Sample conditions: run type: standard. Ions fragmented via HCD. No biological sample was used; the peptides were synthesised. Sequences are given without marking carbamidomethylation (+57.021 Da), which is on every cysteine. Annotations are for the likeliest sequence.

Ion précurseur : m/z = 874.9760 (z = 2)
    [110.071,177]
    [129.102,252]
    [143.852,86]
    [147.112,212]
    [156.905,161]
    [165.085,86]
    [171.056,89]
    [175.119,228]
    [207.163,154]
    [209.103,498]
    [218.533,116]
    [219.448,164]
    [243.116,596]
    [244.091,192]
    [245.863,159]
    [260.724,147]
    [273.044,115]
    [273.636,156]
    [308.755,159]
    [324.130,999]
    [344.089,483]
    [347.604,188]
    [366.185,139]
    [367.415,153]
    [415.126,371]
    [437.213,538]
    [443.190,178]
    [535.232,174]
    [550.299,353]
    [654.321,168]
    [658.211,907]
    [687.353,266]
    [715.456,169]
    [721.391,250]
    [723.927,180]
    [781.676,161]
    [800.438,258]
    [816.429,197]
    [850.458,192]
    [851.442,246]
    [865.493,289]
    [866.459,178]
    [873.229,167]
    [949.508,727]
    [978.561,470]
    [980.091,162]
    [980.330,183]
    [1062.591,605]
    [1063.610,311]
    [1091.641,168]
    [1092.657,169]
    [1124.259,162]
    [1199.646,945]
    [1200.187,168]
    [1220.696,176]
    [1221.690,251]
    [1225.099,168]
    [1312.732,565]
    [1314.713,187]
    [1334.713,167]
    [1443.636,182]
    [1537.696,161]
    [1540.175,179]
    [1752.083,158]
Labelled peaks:
175.12 y1
721.39 y6
949.51 y8
1062.59 y9
1199.65 y10
1312.73 y11
209.10 b2
324.13 b3
437.21 b4
550.30 b5
687.35 b6
800.44 b7
866.46 parent-NH3^2+
110.07 Imm-H
Rank 1: AHDILHLVELAAQYR, very strong, 99%
Modifications: none | Chemical formula: C79H125N23O22 | Matched intensity: 38%